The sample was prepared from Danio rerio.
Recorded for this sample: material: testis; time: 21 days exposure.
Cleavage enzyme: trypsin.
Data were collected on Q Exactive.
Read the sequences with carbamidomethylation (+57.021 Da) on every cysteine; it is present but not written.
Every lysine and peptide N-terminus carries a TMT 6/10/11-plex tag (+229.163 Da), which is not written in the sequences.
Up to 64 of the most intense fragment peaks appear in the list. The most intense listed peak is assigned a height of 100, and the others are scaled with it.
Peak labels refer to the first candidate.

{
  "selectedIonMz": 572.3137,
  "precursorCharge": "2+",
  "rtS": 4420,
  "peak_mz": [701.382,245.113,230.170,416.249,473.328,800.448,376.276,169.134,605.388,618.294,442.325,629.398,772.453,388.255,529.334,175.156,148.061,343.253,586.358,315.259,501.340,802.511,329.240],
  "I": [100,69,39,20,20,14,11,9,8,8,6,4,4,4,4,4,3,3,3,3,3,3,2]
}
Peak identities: y1 (148.061), tag ion (230.170), y2 (245.113), a1 (388.255), b1 (416.249), a2 (501.340), b2 (529.334), b3 (586.358), b4 (701.382), a5 (772.453), b5 (800.448)
Top candidate: WIGDVVPE, almost certain
Elemental formula: C51[13C]4H83N10[15N]O15; Calculated mass: 1142.6175 Da; Error: -4.0 ppm; Intensity explained: 76%; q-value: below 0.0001; Protein: Protein CutA homolog isoform X1 (LOC100535353, A0AC58JSW2); Position in protein: 140-147; Neutral mass: 1142.613 Da; Order not fixed by the main ion series: none